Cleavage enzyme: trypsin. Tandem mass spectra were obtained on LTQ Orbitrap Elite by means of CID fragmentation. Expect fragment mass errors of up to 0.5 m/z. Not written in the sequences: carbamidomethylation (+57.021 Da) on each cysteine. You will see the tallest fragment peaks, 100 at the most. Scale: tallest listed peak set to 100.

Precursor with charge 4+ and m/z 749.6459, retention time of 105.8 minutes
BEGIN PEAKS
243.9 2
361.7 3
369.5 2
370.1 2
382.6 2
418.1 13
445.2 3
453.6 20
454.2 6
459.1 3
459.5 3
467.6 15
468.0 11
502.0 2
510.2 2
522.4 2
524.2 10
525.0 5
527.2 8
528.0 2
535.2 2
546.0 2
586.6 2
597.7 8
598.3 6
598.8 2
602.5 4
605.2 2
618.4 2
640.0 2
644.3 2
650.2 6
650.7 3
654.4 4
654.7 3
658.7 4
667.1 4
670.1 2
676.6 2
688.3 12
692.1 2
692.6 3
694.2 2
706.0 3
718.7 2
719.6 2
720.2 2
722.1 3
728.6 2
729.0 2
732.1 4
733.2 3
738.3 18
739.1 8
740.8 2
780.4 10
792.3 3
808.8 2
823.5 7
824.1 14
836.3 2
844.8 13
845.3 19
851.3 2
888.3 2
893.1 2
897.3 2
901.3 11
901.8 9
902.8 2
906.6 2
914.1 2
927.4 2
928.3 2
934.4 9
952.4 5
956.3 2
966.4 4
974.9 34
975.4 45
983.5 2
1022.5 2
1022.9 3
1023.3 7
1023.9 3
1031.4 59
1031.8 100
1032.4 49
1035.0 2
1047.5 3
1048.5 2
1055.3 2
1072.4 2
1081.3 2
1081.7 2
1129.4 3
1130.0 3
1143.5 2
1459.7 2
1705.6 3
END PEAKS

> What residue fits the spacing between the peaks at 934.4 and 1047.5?
A gap of 113.1 fits leucine or isoleucine (L/I), residue mass 113.1.

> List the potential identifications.
AAIRDPNPVIFLENEILYGQHFDVPK, 99%

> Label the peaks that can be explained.
- y17 2+, 1031.8
- y16 2+, 974.9
- y14 2+, 845.3
- b7, 738.3
- b9 2+, 467.6
- y21 3+, 824.1
- b8 2+, 418.1
- y17 3+, 688.3
- y15 2+, 901.3
- b10 2+, 524.2
- y13 2+, 780.4
- b9, 934.4
- b5, 527.2
- b7 isotope, 739.1
- b11 2+, 597.7
- y11 2+, 658.7
- b12 2+, 654.4
- b10, 1047.5
- y19 2+, 1129.4
- b7-H2O, 720.2
- y18 2+, 1081.3
- b13 2+, 718.7
- b10 isotope, 1048.5
- b5 isotope, 528.0

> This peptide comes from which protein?
Pyruvate dehydrogenase E1 component subunit beta (A4A59_03240, A0A154IES5, Rhizobium leguminosarum), residues 297 to 322; it is shared, with other genes numbering 16.

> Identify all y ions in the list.
y11, y13, y14, y15, y16, y17, y18, y19 and y21.

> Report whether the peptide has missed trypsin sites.
Yes, 1; the enzyme did not cut after R4.